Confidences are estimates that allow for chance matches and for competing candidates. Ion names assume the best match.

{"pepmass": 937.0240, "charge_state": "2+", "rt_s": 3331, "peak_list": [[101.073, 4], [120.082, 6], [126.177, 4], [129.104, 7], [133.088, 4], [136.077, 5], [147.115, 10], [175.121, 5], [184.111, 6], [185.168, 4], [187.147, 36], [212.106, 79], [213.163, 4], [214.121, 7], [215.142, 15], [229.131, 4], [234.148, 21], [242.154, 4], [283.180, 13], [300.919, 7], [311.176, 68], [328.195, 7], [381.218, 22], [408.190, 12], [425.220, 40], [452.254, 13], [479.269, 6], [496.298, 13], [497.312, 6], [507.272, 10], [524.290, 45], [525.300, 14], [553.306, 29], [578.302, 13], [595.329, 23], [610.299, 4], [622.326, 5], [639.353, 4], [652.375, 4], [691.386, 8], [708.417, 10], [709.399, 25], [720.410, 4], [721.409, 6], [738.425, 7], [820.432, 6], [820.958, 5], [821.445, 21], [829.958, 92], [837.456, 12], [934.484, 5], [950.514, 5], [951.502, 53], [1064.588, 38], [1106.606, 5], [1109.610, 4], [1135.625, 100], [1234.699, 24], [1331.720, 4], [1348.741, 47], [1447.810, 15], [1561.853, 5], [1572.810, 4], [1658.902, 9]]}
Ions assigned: {"y1 +K": 147.115, "y2 +S": 234.148, "y3 +F": 381.218, "y4 +A": 452.254, "y5 +T": 553.306, "y6 +V": 652.375, "y7 +G": 709.399, "y8 +Q": 837.456, "y9 +N": 951.502, "y10 +I": 1064.588, "y11 +A": 1135.625, "y12 +V": 1234.699, "y13 +N": 1348.741, "y14 +V": 1447.810, "y15 +N": 1561.853, "y16 +P": 1658.902, "y16^2": 829.958, "b2 +TL": 215.142, "b6": 639.353, "b7 +V": 738.425, "y1-H2O": 129.104, "y7-H2O": 691.386, "y8-NH3": 820.432, "y9-NH3": 934.484, "y10-NH3^2": 524.290, "y13-NH3": 1331.720, "y16-H2O^2": 820.958, "y16-NH3^2": 821.445, "b6-NH3": 622.326, "b7-H2O": 720.410, "a2": 187.147, "internal-PN-CO": 184.111, "internal-PN": 212.106, "internal-NV": 214.121, "internal-PNV": 311.176, "internal-PNVN": 425.220, "internal-PNVNVA": 595.329, "imm(Q)": 101.073, "imm(F)": 120.082}
Potential peptides:
  TLPNVNVAINQGVTAFSK (prob. 0.99)
Modified residues: none | Chemical formula: C83H137N23O26 | Precursor error: +12.2 ppm | Intensity explained: 84% | Bonds covered: 16 of 17

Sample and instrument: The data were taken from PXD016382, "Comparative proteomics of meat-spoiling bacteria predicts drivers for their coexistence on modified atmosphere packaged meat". The sample: material: bacterial cells; medium: meat simulation medium; time: exponential growth phase. The proteins had been digested by trypsin. Setup: Q Exactive HF-X, HCD.